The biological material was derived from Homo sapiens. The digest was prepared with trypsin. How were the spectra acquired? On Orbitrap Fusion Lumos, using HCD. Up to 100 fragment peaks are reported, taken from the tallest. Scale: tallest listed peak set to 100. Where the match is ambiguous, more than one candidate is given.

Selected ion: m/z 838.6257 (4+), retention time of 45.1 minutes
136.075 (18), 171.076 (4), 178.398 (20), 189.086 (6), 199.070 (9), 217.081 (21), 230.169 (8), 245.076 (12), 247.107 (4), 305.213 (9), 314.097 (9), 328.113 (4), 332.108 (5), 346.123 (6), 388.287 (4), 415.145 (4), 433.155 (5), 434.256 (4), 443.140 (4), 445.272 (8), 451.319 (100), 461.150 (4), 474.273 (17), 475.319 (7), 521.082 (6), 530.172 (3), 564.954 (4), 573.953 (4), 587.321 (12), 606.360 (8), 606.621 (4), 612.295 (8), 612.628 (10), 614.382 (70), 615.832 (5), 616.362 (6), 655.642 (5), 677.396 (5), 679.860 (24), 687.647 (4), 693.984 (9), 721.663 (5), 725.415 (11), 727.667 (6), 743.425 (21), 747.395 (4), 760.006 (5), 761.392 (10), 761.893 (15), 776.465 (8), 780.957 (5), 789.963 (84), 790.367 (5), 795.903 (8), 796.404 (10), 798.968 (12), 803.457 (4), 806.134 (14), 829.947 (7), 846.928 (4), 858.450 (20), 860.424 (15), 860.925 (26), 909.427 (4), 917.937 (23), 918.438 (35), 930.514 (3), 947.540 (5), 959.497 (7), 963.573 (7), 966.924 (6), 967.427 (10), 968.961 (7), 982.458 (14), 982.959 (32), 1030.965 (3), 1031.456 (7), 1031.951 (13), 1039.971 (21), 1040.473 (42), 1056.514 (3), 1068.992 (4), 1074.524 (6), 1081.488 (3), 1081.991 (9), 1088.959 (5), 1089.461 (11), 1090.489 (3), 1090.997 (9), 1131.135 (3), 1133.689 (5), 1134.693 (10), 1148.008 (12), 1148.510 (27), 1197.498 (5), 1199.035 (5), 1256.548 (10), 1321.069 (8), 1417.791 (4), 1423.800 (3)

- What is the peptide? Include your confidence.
  [TMTpro]-GLMAGGRPEGQYS[Phospho]EDEDTDTDEYK[TMTpro]
Est. probability: 99%
Other possibilities: none in contention

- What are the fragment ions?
  451.319 is y(1); 614.382 is y(2); 1040.473 is b(17)-H3PO4 2+ M+1; 918.438 is b(15)-H3PO4 2+ M+1; 982.959 is b(16)-H3PO4 2+ M+1; 1148.510 is b(19)-H3PO4 2+ M+1; 860.925 is b(14)-H3PO4 2+ M+1; 679.860 is b(11) 2+; 917.937 is b(15)-H3PO4 2+; 743.425 is y(3); 217.081 is int DT; 1039.971 is b(17)-H3PO4 2+; 858.450 is y(4); 136.075 is immonium Y; 474.273 is b(7) 2+; 761.893 is b(12) 2+ M+1; 860.424 is b(14)-H3PO4 2+; 982.458 is b(16)-H3PO4 2+; 1031.951 is b(16) 2+ M+1; 587.321 is b(9) 2+; 245.076 is int ED; 1148.008 is b(19)-H3PO4 2+; 1089.461 is b(17) 2+ M+1; 725.415 is y(3)-H2O; 796.404 is b(13)-H3PO4 2+ M+1; 761.392 is b(12) 2+; 967.427 is b(15) 2+ M+1; 199.070 is int DT-H2O; 305.213 is cleaved tag; 314.097 is int DTD-H2O; 606.360 is b(3); 795.903 is b(13)-H3PO4 2+; 475.319 is b(2); 1031.456 is b(16) 2+; 959.497 is y(5); 966.924 is b(15) 2+; 346.123 is int EDT; 1074.524 is y(6); 189.086 is int DT-CO; 1088.959 is b(17) 2+; 433.155 is int DTDT; 947.540 is b(7); 677.396 is b(4); 332.108 is int DTD; 615.832 is b(10) 2+; 461.150 is int DEDT; 328.113 is int EDT-H2O; 1090.489 is b(18)-H3PO4 2+; 1056.514 is y(6)-H2O; 930.514 is b(7)-NH3

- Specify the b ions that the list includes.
  b2, b3, b4, b7, b9, b10, b11, b12, b15, b16 and b17.

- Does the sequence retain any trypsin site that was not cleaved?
  Missed sites: 0.